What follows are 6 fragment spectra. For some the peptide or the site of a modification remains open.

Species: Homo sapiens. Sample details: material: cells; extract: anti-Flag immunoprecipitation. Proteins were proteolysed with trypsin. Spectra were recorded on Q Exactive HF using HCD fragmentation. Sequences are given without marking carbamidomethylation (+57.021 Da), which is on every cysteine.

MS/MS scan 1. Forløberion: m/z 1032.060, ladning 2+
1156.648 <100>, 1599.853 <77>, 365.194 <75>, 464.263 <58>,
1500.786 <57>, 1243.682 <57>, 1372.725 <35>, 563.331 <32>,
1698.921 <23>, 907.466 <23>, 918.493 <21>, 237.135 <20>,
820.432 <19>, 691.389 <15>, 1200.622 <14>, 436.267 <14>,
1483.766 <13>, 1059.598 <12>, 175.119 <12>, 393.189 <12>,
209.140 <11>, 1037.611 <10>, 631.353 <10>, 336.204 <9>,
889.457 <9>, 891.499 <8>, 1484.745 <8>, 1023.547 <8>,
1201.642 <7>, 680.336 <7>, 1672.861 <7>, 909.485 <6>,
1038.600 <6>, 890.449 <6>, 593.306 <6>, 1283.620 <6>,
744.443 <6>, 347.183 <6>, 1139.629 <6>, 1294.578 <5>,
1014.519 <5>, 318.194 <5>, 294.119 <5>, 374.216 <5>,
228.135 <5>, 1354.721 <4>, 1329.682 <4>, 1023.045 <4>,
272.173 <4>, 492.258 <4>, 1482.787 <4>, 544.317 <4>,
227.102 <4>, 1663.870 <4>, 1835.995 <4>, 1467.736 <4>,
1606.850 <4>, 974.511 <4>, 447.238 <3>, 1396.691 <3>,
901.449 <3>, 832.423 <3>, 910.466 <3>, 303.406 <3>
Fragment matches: y1 175.119; y3 374.216; y5 544.317; y6 631.353; y7 744.443; y8 891.499; y10 1059.598; y11 1156.648; y12 1243.682; y13 1372.725; y14 1500.786; y15 1599.853; y16 1698.921; y17 1835.995; y17^2 918.493; b2 228.135; b3 365.194; b4 464.263; b5 563.331; b6 691.389; b7 820.432; b8 907.466; y11-NH3 1139.629; y13-H2O 1354.721; y14-NH3 1483.766; y17-H2O^2 909.485; b3-H2O 347.183; b4-NH3 447.238; b8-H2O 889.457; b16-NH3 1672.861; a4 436.267; precursor-H2O^2 1023.045; precursor-NH3^2 1023.547; internal-HV-CO 209.140; internal-HV 237.135; internal-HVV 336.204
ID: VQHVVQESPPAFLSGLAQR
Confidence: 99%
Bonds covered: 14 of 18
Protein: General transcription and DNA repair factor IIH helicase subunit XPD (ERCC2, P18074)
Species: Homo sapiens
Order taken from the database: V1-Q2, P10-A11, G15-L16, A17-Q18

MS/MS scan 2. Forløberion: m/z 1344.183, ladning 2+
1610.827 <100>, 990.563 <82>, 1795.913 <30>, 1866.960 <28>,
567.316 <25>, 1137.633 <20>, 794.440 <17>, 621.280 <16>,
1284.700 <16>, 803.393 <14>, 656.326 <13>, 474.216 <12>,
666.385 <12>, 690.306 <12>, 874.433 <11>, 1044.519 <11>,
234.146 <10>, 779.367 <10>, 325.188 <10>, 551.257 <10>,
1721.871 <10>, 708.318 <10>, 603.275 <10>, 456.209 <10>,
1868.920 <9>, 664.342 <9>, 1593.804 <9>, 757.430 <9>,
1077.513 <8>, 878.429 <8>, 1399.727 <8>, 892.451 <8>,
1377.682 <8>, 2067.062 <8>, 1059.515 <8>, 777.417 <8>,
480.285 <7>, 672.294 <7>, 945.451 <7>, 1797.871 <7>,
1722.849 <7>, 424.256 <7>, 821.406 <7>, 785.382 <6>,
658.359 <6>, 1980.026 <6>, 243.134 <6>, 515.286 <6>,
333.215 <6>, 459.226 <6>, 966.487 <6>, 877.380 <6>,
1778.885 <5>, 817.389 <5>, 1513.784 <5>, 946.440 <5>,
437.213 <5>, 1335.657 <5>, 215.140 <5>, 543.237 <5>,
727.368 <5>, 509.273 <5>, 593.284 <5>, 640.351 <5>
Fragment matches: y2 234.146; y3 333.215; y4 480.285; y5 567.316; y6 666.385; y7 794.440; y9 990.563; y10 1137.633; y11 1284.700; y12 1399.727; y13 1513.784; y14 1610.827; y16 1795.913; y17 1866.960; y18 1980.026; y19 2067.062; b5 474.216; b6 621.280; b7 708.318; b8 821.406; b9 892.451; b11 1077.513; y7-NH3 777.417; y14-NH3 1593.804; y15-NH3 1721.871; y16-NH3 1778.885; b5-H2O 456.209; b6-H2O 603.275; b7-H2O 690.306; b8-H2O 803.393; b9-H2O 874.433; b11-H2O 1059.515; precursor-NH3^2 1335.657; internal-LE-CO 215.140; internal-LE 243.134; internal-PVQ 325.188; internal-PVQV 424.256; internal-PVQVSF 658.359
ID: SGSLEFSIAGQPNDFFPVQVSFVSK
Confidence: 99%
Bonds covered: 17 of 24
Protein: Coatomer subunit delta (ARCN1, P48444)
Species: Homo sapiens
Order taken from the database: S1-E5, G10-Q11, P17-V18, S24-K25

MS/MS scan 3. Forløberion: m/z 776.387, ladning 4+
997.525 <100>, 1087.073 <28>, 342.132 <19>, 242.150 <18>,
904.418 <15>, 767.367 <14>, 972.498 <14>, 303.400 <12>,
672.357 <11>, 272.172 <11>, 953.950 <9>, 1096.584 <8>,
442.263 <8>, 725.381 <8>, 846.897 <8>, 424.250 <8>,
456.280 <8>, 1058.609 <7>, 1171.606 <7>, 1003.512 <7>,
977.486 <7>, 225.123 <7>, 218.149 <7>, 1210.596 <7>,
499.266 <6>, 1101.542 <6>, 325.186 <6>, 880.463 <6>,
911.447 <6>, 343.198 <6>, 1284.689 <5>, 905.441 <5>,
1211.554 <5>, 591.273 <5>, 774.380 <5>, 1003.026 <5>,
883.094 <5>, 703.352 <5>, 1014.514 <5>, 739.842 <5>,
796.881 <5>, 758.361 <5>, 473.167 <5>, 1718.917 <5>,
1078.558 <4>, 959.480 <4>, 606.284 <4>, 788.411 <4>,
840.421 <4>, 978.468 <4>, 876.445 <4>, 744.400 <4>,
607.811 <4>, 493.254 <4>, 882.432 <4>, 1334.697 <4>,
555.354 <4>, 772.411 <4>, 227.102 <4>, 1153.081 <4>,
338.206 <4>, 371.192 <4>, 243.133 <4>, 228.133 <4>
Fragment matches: y6 703.352; y7 840.421; y8 911.447; y10 1171.606; y11 1284.689; y15 1718.917; y18^2 1003.026; y20^2 1087.073; y24^3 882.432; b2 242.150; b3 371.192; y4-H2O 456.280; y20-NH3^2 1078.558; b2-NH3 225.123; a3 343.198; internal-PEDM 473.167
ID: LQESPEDMPAGQTPHTVILFAHNDLVDK
Confidence: 90%
Bonds covered: 11 of 27
Protein: DNA replication licensing factor MCM4 (MCM4, P33991)
Species: Homo sapiens
Order taken from the database: L1-Q2, P5-M8, P9-A10, G11-T13, P14-V17, L19-F20, N23-K28

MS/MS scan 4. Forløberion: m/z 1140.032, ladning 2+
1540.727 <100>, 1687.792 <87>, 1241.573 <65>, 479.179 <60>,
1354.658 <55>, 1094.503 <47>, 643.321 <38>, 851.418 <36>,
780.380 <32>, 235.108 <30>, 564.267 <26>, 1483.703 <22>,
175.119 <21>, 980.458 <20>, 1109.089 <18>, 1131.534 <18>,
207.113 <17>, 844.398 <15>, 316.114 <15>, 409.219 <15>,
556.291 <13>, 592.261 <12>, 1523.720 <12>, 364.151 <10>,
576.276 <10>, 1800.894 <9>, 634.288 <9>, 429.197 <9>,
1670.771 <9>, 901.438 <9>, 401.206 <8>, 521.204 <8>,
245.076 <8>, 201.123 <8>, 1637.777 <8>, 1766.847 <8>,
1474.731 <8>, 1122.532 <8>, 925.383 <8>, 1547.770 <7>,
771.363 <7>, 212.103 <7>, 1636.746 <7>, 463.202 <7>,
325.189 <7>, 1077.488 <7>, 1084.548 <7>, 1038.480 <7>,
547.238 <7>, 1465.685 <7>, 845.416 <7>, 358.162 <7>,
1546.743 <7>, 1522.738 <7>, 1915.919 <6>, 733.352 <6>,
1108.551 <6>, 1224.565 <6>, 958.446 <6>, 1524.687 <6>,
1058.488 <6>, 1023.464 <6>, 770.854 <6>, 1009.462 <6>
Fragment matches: y1 175.119; y3 409.219; y4 556.291; y5 643.321; y6 780.380; y7 851.418; y8 980.458; y9 1094.503; y10 1241.573; y11 1354.658; y12 1483.703; y13 1540.727; y13^2 770.854; y14 1687.792; y14^2 844.398; y15 1800.894; y16 1915.919; y16^2 958.446; y18^2 1058.488; b2 235.108; b3 364.151; b4 479.179; b5 592.261; b9 1038.480; b14 1636.746; y9-NH3 1077.488; y12-H2O 1465.685; y12-H2O^2 733.352; y14-NH3 1670.771; a2 207.113; a5 564.267; internal-ED 245.076; internal-AED 316.114; internal-EDI 358.162; internal-AEDI 429.197
ID: YAEDIFGELFNEAHSFSFR
Confidence: 99%
Bonds covered: 17 of 18
Protein: Actin-binding protein WASF1 (WASF1, Q92558)
Species: Homo sapiens
Order taken from the database: S17-F18

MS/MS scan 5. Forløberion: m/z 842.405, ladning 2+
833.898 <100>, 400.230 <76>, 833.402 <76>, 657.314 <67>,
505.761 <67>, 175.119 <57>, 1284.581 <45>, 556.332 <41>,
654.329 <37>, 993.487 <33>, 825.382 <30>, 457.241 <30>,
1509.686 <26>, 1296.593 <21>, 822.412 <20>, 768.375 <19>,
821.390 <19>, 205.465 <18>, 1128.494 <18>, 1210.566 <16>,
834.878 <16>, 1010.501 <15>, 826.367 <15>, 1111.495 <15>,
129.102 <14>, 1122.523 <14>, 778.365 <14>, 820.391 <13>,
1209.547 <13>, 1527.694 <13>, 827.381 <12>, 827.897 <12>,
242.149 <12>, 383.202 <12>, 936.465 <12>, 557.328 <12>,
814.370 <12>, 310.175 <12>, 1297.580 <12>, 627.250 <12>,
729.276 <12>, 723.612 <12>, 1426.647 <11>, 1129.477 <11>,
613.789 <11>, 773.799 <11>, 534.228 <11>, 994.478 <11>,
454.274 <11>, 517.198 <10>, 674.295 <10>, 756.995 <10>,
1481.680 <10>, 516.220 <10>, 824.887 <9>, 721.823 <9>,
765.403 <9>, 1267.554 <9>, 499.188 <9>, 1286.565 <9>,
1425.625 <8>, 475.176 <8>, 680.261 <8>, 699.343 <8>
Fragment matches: y1 175.119; y4 400.230; y5 556.332; y11 1010.501; y11^2 505.761; y13^2 613.789; y14^2 657.314; y15^2 721.823; y16^2 778.365; b3 242.149; b7 674.295; b13 1128.494; b14 1284.581; b17 1509.686; y4-NH3 383.202; y7-NH3 765.403; y8-NH3 822.412; y10-NH3 936.465; y11-NH3 993.487; y12-NH3 1122.523; y13-NH3 1209.547; y14-NH3 1296.593; y15-NH3 1425.625; b14-NH3 1267.554; precursor-H2O^2 833.402; precursor-NH3^2 833.898
ID: AGLESSEGGGGPERPGAR
Confidence: 90%
Bonds covered: 8 of 17
Protein: Stearoyl-CoA desaturase 5 (SCD5, Q86SK9)
Species: Homo sapiens
Order taken from the database: A1-G2, S6-E7, G8-E13, P15-A17

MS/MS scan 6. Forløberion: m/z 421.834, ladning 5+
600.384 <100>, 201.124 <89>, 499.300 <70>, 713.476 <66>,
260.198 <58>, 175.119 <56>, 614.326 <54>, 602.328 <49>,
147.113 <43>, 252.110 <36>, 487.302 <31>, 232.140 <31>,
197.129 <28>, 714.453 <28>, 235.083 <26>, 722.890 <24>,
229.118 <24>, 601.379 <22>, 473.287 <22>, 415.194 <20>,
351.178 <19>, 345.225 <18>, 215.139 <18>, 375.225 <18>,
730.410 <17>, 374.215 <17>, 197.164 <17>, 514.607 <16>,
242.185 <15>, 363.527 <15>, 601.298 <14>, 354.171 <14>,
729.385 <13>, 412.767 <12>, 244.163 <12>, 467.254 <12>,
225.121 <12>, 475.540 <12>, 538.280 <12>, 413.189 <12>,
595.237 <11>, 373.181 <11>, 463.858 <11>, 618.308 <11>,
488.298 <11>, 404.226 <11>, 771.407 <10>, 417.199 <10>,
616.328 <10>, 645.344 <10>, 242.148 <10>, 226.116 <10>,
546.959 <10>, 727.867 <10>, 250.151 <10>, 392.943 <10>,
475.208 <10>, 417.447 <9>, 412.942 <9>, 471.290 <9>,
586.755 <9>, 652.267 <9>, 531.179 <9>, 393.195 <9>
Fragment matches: y1 175.119; y12^2 722.890; y13^2 771.407; y13^3 514.607; y14^3 546.959; b4 467.254
ID: LPQQPPSEQRPHTAHLLR
Confidence: 60%